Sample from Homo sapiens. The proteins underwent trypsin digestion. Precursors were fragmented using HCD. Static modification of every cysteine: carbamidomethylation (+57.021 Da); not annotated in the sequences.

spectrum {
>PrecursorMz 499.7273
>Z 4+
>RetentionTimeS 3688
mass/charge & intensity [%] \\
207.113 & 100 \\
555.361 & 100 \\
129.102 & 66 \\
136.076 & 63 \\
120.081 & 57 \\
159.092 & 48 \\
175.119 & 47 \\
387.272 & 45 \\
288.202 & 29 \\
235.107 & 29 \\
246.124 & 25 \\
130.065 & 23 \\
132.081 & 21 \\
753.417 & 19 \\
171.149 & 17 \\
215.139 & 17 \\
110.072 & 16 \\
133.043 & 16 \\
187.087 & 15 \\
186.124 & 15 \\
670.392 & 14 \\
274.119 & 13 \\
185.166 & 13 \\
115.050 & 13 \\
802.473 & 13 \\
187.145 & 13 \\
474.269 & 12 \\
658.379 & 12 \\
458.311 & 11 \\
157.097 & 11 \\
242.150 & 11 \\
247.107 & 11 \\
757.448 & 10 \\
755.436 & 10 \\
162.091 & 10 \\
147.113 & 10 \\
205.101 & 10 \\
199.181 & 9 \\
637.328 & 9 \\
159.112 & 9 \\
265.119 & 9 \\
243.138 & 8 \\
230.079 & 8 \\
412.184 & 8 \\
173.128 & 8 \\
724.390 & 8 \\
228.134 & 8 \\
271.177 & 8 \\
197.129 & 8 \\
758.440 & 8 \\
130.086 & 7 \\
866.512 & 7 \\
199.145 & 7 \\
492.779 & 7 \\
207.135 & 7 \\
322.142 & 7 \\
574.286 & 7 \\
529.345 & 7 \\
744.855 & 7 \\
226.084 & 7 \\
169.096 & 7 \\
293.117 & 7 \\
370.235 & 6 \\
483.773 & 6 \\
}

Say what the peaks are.
175.119 y(1) +R
288.202 y(2) +I
387.272 y(3) +V
458.311 y(4) +A
555.361 y(5) +P
670.392 y(6) +D
492.779 y(9)^2+ +EGK
744.855 y(13)^2+
235.107 b(2) +SF
322.142 b(3) +S
271.177 y(2)-17
483.773 y(9)-18^2+
207.113 a(2)
169.096 PA internal
186.124 GK internal
230.079 DN internal
246.124 SW-28 internal
274.119 SW internal
120.081 immonium F
133.043 immonium C(cam)
159.092 immonium W

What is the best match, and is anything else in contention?
SFSWDNCDEGKDPAVIR (high, 99%)

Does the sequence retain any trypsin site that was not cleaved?
Yes; the enzyme missed 1, after K11.

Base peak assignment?
The annotation at m/z 207.113 is a(2), which stands for the first 2 residues (SF), charge 1+, minus CO.

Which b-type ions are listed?
b2 and b3.

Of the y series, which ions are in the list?
y1, y2, y3, y4, y5, y6, y9 and y13.